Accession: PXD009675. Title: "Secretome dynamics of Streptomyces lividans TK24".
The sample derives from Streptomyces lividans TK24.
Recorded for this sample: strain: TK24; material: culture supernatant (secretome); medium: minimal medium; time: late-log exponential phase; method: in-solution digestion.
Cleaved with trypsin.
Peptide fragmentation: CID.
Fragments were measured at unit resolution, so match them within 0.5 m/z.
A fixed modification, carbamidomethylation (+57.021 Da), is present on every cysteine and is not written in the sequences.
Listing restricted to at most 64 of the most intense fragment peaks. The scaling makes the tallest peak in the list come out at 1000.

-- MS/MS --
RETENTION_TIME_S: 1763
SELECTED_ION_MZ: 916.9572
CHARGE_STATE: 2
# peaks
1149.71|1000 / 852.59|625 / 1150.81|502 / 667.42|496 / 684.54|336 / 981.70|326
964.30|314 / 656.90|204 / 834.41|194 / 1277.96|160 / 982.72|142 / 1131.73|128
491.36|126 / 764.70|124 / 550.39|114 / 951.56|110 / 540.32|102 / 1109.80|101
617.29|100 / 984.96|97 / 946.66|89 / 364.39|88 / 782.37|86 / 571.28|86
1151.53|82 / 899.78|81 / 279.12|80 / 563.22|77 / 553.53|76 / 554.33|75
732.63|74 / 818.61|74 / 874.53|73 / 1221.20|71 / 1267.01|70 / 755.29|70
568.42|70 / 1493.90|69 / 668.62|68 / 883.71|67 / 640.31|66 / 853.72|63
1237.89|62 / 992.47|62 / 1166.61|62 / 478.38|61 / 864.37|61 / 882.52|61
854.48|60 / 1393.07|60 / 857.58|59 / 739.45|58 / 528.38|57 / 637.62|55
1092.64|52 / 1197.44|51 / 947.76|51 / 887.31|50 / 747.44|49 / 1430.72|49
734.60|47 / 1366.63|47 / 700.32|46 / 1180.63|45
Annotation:
- y5, 550.39
- y6, 637.62
- y8, 852.59
- y9, 951.56
- y11, 1149.71
- y13, 1277.96
- b7, 684.54
- b9, 882.52
- b10, 981.70
- b11, 1109.80
- b15, 1493.90
- y11-H2O, 1131.73
- b7-NH3, 667.42
- b8-NH3, 764.70
- b11-NH3, 1092.64
- a5, 528.38
- y8 isotope, 853.72
- b10 isotope, 982.72
- y11 isotope, 1150.81
Rank 1: INVNDGAPTVQSSPLSSF
Posterior probability: 99%
Modifications: none; Explained intensity: 55%; Protein match: WXG100 family type VII secretion target (SLIV_09980, A0ABN4DQ15); Protein positions: 98-115; Taxon: Streptomyces lividans; Measured neutral mass: 1831.900 Da; Residues the ladder does not order: I1-D5, G6-A7, P8-T9, P14-L15, S16-F18